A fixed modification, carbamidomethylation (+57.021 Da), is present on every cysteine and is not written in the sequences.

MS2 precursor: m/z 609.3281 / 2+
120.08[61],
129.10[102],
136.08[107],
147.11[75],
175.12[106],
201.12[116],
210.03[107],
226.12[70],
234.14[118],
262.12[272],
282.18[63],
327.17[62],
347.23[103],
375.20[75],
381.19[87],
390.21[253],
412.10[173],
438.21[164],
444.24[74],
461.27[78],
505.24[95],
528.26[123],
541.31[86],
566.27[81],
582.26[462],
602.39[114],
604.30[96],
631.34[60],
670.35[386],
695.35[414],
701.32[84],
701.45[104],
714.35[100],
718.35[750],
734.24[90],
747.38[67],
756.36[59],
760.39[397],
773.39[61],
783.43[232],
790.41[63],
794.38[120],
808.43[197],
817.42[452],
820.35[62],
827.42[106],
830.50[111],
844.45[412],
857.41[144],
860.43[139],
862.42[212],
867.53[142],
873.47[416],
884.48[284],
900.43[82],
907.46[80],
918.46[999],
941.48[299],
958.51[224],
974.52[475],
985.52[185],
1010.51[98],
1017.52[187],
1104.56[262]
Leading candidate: ISVTVNVDGTGR, 99%
Mods: none
Chemical formula: C50H88N16O19
Monoisotopic mass: 1216.6412 Da
Bond coverage: 9 of 11
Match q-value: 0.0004
Measured neutral mass: 1216.642 Da
Annotated peaks: y1 = 175.12, y4 = 390.21, y5 = 505.24, y6 = 604.30, y7 = 718.35, y8 = 817.42, y9 = 918.46, y11 = 1104.56, b2 = 201.12, y7-17 = 701.32, b3-18 = 282.18

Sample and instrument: The sample originates from Polytomella sp. SAG 198.80. Sample details: strain: SAG 198.80; material: cells; medium: HBP medium with butyrate (1 gC/L); time: exponential growth phase. Protein digestion was performed with trypsin. Instrument = Q Exactive HF.